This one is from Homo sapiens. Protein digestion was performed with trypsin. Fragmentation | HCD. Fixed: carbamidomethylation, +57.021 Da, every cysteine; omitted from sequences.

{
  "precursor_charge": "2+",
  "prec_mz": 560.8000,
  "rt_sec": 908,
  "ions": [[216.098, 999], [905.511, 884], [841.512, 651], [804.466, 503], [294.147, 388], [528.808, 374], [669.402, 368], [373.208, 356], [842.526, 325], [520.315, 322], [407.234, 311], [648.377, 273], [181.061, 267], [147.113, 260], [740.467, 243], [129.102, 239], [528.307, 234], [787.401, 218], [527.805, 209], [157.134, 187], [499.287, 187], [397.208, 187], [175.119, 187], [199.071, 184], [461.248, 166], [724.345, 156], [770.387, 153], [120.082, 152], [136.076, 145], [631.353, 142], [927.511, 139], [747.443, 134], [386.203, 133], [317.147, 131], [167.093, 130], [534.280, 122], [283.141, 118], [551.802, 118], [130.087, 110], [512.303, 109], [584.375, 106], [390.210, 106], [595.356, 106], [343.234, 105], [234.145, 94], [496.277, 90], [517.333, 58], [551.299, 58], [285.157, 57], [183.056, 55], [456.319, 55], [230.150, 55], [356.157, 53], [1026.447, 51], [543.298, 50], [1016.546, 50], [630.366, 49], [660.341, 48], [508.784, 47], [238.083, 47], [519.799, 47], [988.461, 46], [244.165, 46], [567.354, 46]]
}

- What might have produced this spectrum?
  #1 SQTGVQILM[+15.9949]K [90%]

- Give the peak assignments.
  [(216.098, "b2"), (905.511, "y8"), (841.512, "y8-CH4SO"), (804.466, "y7"), (294.147, "y2"), (528.808, "precursor-CH4SO++"), (520.315, "y4"), (407.234, "y3"), (648.377, "y5"), (147.113, "y1"), (740.467, "y7-CH4SO"), (129.102, "y1-H2O"), (199.071, "b2-NH3"), (631.353, "y5-NH3"), (747.443, "y6"), (386.203, "int(QTGV)"), (317.147, "b3"), (551.802, "precursor-H2O++"), (130.087, "y1-NH3"), (584.375, "y5-CH4SO"), (390.210, "y3-NH3"), (343.234, "y3-CH4SO"), (285.157, "int(GVQ)"), (456.319, "y4-CH4SO"), (230.150, "y2-CH4SO"), (356.157, "b4-H2O"), (1016.546, "y9-NH3"), (508.784, "y9-NH3++")]

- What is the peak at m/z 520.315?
  The peak at m/z 520.315 belongs to y4, i.e. the last 4 residues (ILMK), charge 1+.

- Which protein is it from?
  Box C/D snoRNA protein 1 (ZNHIT6, Q9NWK9), residues 397 to 406.

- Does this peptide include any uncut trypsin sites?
  None.